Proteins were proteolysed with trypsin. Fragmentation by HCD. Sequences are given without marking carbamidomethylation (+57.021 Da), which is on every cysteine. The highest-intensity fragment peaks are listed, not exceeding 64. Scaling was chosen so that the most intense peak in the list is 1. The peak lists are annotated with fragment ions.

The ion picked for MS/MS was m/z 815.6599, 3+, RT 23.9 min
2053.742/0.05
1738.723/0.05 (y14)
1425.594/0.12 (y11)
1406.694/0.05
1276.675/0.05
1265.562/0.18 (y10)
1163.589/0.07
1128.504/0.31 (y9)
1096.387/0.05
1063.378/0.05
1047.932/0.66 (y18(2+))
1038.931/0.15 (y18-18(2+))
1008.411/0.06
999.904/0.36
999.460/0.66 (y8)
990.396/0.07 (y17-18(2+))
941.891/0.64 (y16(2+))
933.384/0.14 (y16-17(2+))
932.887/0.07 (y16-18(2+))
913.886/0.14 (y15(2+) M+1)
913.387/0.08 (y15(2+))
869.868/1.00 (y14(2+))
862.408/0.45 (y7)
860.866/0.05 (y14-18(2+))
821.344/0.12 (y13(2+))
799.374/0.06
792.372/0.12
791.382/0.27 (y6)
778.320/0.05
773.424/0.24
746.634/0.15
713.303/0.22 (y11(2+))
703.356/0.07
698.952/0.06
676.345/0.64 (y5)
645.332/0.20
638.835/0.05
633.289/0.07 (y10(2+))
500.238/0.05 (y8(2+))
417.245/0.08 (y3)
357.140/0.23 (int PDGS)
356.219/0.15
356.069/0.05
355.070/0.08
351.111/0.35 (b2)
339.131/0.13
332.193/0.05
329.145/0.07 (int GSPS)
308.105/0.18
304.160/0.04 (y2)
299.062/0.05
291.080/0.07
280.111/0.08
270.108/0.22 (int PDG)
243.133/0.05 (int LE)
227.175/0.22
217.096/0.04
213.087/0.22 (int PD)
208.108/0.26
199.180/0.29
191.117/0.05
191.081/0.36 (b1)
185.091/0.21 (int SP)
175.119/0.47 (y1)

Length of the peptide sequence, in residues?
20 residues in total.

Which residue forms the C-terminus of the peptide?
Residue: arginine (R).

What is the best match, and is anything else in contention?
[Carbamyl]-FCPDGSPSECHEHADCVLER
Confidence in the match: 99%

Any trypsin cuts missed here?
Zero.

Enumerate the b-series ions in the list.
b1 and b2.